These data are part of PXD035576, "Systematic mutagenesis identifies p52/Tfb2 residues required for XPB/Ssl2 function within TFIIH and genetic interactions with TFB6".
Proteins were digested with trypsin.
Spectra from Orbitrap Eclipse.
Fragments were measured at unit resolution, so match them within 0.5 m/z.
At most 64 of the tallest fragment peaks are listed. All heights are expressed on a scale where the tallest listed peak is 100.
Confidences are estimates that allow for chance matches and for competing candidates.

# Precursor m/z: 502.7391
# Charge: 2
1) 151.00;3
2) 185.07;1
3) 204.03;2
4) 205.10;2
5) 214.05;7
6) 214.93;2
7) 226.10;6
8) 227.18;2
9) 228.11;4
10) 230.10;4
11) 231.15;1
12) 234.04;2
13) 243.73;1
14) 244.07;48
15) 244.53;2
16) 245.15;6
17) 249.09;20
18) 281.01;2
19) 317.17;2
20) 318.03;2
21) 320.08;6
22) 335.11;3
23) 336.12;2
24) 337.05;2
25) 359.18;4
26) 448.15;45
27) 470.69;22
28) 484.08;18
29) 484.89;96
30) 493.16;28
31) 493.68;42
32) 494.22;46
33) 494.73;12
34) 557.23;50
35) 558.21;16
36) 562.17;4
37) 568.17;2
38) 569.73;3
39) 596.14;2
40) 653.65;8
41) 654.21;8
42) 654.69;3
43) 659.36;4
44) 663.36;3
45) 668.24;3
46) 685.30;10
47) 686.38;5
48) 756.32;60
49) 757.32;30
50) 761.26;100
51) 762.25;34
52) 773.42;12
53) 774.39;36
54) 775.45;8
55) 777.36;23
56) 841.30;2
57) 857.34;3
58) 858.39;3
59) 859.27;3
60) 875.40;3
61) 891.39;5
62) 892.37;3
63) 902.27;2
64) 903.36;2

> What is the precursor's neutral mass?
By the relation M = (m/z − 1.00728) × 2, M is 1003.464 Da.

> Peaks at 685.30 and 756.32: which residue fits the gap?
The spacing comes out at 71.02. That corresponds to alanine (A), residue mass 71.04.

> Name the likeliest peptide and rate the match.
TM[Oxidation]AQPTDPK 99%

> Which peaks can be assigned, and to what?
226.10 = y2-H2O+, 244.07 = y2+, 249.09 = b2+, 320.08 = b3+, 359.18 = y3+, 448.15 = b4+, 493.68 = parent-H2O++, 557.23 = y5+, 558.21 = y5+ M+1, 668.24 = y6-NH3+, 685.30 = y6+, 686.38 = y6+ M+1, 756.32 = y7+, 757.32 = y7+ M+1, 761.26 = b7+, 762.25 = b7+ M+1, 841.30 = b8-NH3+